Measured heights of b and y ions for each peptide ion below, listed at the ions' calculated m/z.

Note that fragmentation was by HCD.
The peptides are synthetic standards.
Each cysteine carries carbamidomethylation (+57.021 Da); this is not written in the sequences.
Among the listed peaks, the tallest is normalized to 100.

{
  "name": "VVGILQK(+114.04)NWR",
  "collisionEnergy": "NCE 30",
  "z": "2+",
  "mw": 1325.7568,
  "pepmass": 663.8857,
  "peak_list": [[175.1190,10,"y1"],[199.1441,29,"b2"],[256.1656,50,"b3"],[361.1983,8,"y2"],[369.2496,15,"b4"],[423.2225,6,"y5²⁺"],[475.2412,20,"y3"],[479.7645,27,"y6²⁺"],[482.3337,3,"b5"],[536.3065,8,"y7²⁺"],[564.8173,29,"y8²⁺"],[610.3923,1,"b6"],[614.3515,19,"y9²⁺"],[717.3791,36,"y4"],[845.4377,64,"y5"],[852.5302,3,"b7"],[958.5217,100,"y6"],[1071.6058,10,"y7"],[1128.6272,86,"y8"],[1227.6957,4,"y9"]]
}

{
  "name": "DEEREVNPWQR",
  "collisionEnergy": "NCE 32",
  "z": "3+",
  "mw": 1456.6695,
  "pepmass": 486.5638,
  "peak_list": [[175.1190,13,"y1"],[245.0768,10,"b2"],[245.1321,1,"y3²⁺"],[293.6584,52,"y4²⁺"],[303.1775,24,"y2"],[330.1352,6,"b5²⁺"],[436.6909,1,"b7²⁺"],[489.2568,42,"y3"],[530.2205,8,"b4"],[542.7859,6,"y8²⁺"],[586.3096,100,"y4"],[607.3073,22,"y9²⁺"],[659.2631,35,"b5"],[671.8286,2,"y10²⁺"],[700.3525,13,"y5"],[758.3315,26,"b6"],[872.3745,29,"b7"]]
}

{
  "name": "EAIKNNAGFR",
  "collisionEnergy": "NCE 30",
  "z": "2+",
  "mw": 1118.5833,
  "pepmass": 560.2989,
  "peak_list": [[175.1190,14,"y1"],[201.0870,25,"b2"],[314.1711,3,"b3"],[322.1874,7,"y2"],[379.2088,33,"y3"],[403.7170,33,"y7²⁺"],[450.2459,35,"y4"],[460.2591,58,"y8²⁺"],[495.7776,8,"y9²⁺"],[556.3090,2,"b5"],[564.2889,100,"y5"],[806.4268,78,"y7"],[919.5108,23,"y8"],[990.5479,2,"y9"]]
}

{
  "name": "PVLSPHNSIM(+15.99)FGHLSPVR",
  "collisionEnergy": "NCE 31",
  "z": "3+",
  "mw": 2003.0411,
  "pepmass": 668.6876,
  "peak_list": [[175.1190,17,"y1"],[197.1284,71,"b2"],[310.2125,25,"b3"],[354.7112,9,"y6²⁺"],[371.2401,13,"y3"],[373.2032,3,"b7²⁺"],[383.2219,2,"y7²⁺"],[397.2445,19,"b4"],[416.7192,7,"b8²⁺"],[456.7561,2,"y8²⁺"],[458.2722,32,"y4"],[530.2739,10,"y9²⁺"],[546.7789,7,"b10²⁺"],[571.3562,22,"y5"],[630.3319,3,"y11²⁺"],[631.3562,2,"b6"],[687.3533,22,"y12²⁺"],[708.4152,12,"y6"],[717.3533,8,"b13²⁺"],[755.8828,51,"y13²⁺"],[765.4366,19,"y7"],[773.8954,3,"b14²⁺"],[804.4092,100,"y14²⁺"],[832.4312,3,"b8"],[847.9252,27,"y15²⁺"],[904.4672,49,"y16²⁺"],[912.5050,19,"y8"],[954.0015,8,"y17²⁺"],[1059.5404,11,"y9"],[1092.5507,3,"b10"],[1172.6245,4,"y10"],[1259.6565,9,"y11"],[1373.6995,10,"y12"]]
}

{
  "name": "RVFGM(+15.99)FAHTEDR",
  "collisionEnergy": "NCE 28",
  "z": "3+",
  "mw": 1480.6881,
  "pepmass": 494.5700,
  "peak_list": [[175.1190,39,"y1"],[290.1459,28,"y2"],[304.1547,22,"b5²⁺"],[329.1512,61,"y5²⁺"],[364.6697,11,"y6²⁺"],[377.6889,6,"b6²⁺"],[419.1885,17,"y3"],[438.2039,6,"y7²⁺"],[460.2667,17,"b4"],[481.7369,28,"b8²⁺"],[520.2361,100,"y4"],[532.2607,11,"b9²⁺"],[596.7820,11,"b10²⁺"],[607.3021,50,"b5"],[613.7666,6,"y10²⁺"],[654.2955,28,"b11²⁺"],[657.2951,100,"y5"],[663.3008,11,"y11²⁺"],[728.3322,17,"y6"],[754.3705,33,"b6"],[825.4076,28,"b7"]]
}

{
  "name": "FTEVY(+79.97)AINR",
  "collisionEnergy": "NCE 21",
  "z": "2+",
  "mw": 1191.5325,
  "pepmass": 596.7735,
  "peak_list": [[175.1190,11,"y1"],[249.1234,72,"b2"],[289.1619,23,"y2"],[358.6600,1,"y5²⁺"],[378.1660,38,"b3"],[402.2459,9,"y3"],[408.1942,7,"y6²⁺"],[472.7155,75,"y7²⁺"],[473.2831,26,"y4"],[477.2344,29,"b4"],[523.2393,57,"y8²⁺"],[716.3127,100,"y5"],[720.2640,12,"b5"],[791.3011,6,"b6"],[815.3811,75,"y6"],[904.3852,5,"b7"],[944.4237,73,"y7"],[1018.4282,2,"b8"],[1045.4714,11,"y8"]]
}

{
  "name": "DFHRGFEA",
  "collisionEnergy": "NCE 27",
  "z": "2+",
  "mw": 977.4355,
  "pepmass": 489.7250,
  "peak_list": [[219.0975,4,"y2"],[263.1026,5,"b2"],[307.1457,2,"b5²⁺"],[358.6774,57,"y6²⁺"],[380.6799,15,"b6²⁺"],[400.1616,7,"b3"],[432.2116,37,"y7²⁺"],[445.2012,100,"b7²⁺"],[556.2626,7,"b4"],[579.2885,16,"y5"],[613.2841,3,"b5"],[716.3475,34,"y6"],[760.3525,15,"b6"],[889.3951,4,"b7"]]
}

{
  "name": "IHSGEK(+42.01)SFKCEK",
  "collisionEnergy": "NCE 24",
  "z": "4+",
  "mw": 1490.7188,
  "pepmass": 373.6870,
  "peak_list": [[147.1128,21,"y1"],[251.1503,32,"b2"],[276.1554,3,"y2"],[282.6441,2,"y4²⁺"],[323.5005,20,"y7³⁺"],[338.1823,7,"b3"],[356.1783,22,"y5²⁺"],[391.1956,2,"b7²⁺"],[395.2037,13,"b4"],[399.6944,100,"y6²⁺"],[414.5325,2,"y10³⁺"],[436.1860,17,"y3"],[460.2188,30,"y11³⁺"],[484.7471,53,"y7²⁺"],[524.2463,9,"b5"],[549.2684,2,"y8²⁺"],[564.2810,21,"y4"],[577.7792,6,"y9²⁺"],[621.2952,3,"y10²⁺"],[711.3494,6,"y5"],[798.3815,6,"y6"]]
}

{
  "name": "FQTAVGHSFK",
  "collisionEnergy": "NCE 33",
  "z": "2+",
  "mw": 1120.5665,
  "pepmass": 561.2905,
  "peak_list": [[147.1128,17,"y1"],[276.1343,39,"b2"],[294.1812,5,"y2"],[377.1819,7,"b3"],[381.2133,12,"y3"],[423.7271,2,"y8²⁺"],[448.2191,2,"b4"],[518.2722,9,"y4"],[575.2936,36,"y5"],[674.3621,26,"y6"],[741.3679,3,"b7"],[745.3992,33,"y7"],[846.4468,100,"y8"],[974.5054,4,"y9"]]
}

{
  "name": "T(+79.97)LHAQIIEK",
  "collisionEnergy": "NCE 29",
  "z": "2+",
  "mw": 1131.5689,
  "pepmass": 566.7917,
  "peak_list": [[147.1128,37,"y1"],[276.1554,32,"y2"],[389.2395,14,"y3"],[419.7427,100,"y7²⁺"],[432.1643,3,"b3"],[476.2847,16,"y8²⁺"],[502.3235,5,"y4"],[630.3821,12,"y5"],[631.2599,2,"b5"],[701.4192,85,"y6"],[744.3440,2,"b6"],[838.4781,26,"y7"],[951.5622,8,"y8"]]
}